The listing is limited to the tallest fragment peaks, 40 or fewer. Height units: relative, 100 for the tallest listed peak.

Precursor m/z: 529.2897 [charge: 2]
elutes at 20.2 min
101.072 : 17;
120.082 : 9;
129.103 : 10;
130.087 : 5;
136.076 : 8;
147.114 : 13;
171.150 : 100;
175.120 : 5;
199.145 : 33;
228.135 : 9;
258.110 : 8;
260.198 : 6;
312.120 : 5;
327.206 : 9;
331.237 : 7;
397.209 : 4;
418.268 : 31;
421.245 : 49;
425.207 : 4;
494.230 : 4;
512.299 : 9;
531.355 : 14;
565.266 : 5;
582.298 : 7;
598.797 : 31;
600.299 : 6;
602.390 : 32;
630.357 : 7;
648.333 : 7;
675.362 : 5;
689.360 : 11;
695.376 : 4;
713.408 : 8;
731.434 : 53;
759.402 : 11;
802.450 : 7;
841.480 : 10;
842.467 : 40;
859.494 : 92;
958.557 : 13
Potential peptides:
1. GGALEIVNER - fairly confident
Modifications: none
Calculated mass: 1056.5564 Da
Precursor error: +8.0 ppm
Explained intensity: 3%
Observed mass: 1056.565 Da
Order taken from the database: G1-L4, I6-E9
Fragment ions: 175.12 = y1; 630.36 = y5; 759.40 = y6
Probable co-eluting peptide: VVQEALSAIK, 2+, precursor 529.32. Ions: 147.11 = y1; 199.15 = b2; 260.20 = y2; 327.21 = b3; 418.27 = y4; 602.39 = y6; 731.43 = y7; 859.49 = y8; 958.56 = y9

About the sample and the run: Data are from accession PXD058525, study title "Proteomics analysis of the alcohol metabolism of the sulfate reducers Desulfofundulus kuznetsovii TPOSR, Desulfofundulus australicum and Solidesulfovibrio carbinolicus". Experimental condition: material: cells; genotype: wild type; treatment: electron donor: ethanol; dose: 20 mM; medium: sulfate basal medium with cobalt and vitamin B12; time: mid-exponential phase. Protein cleavage by trypsin. Note that the data were acquired on Orbitrap Exploris 480 with HCD fragmentation.